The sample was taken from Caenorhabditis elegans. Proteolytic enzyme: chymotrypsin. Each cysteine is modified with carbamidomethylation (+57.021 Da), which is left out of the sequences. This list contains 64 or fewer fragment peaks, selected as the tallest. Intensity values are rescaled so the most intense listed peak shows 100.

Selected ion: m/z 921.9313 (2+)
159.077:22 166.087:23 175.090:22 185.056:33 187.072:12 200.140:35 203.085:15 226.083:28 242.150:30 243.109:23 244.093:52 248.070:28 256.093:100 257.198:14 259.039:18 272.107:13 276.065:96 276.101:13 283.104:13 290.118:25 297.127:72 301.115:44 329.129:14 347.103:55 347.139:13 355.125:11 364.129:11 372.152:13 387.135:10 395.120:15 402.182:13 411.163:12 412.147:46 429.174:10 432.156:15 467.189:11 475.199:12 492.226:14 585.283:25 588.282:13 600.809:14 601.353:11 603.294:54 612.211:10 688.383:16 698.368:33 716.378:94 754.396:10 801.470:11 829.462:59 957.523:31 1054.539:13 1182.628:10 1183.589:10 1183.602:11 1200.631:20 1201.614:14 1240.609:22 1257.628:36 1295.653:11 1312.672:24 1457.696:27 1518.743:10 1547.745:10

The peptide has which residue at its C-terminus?
Phenylalanine [F].

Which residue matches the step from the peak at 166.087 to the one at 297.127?
The residue matching the gap of 131.040 is methionine (M), residue mass 131.040.

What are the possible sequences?
#1 DCAKKIIQNEGMSAMF 99%

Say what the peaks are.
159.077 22 internal SA
166.087 23 y1
175.090 22 internal AM-28
185.056 33 unassigned
187.072 12 internal EG
200.140 35 internal AK
203.085 15 internal AM
226.083 28 internal NE-18
242.150 30 internal IQ
243.109 23 internal QN
244.093 52 internal NE
248.070 28 a2
256.093 100 unassigned
257.198 14 internal KK
259.039 18 unassigned
272.107 13 internal MSA-18
276.065 96 b2
276.101 13 internal GMS
283.104 13 internal NEG-18
290.118 25 internal MSA
297.127 72 y2
301.115 44 internal NEG
329.129 14 unassigned
347.103 55 b3
347.139 13 internal GMSA
355.125 11 unassigned
364.129 11 unassigned
372.152 13 internal QNE
387.135 10 unassigned
395.120 15 unassigned
402.182 13 unassigned
411.163 12 unassigned
412.147 46 unassigned
429.174 10 internal QNEG
432.156 15 internal NEGM
467.189 11 unassigned
475.199 12 b4
492.226 14 unassigned
585.283 25 b5-18
588.282 13 unassigned
600.809 14 b10(2+)
601.353 11 unassigned
603.294 54 b5
612.211 10 unassigned
688.383 16 a6
698.368 33 b6-18
716.378 94 b6
754.396 10 unassigned
801.470 11 a7
829.462 59 b7
957.523 31 b8
1054.539 13 b9-17
1182.628 10 unassigned
1183.589 10 b10-17
1183.602 11 unassigned
1200.631 20 unassigned
1201.614 14 unassigned
1240.609 22 b11-17
1257.628 36 b11
1295.653 11 unassigned
1312.672 24 unassigned
1457.696 27 b13-18
1518.743 10 unassigned
1547.745 10 unassigned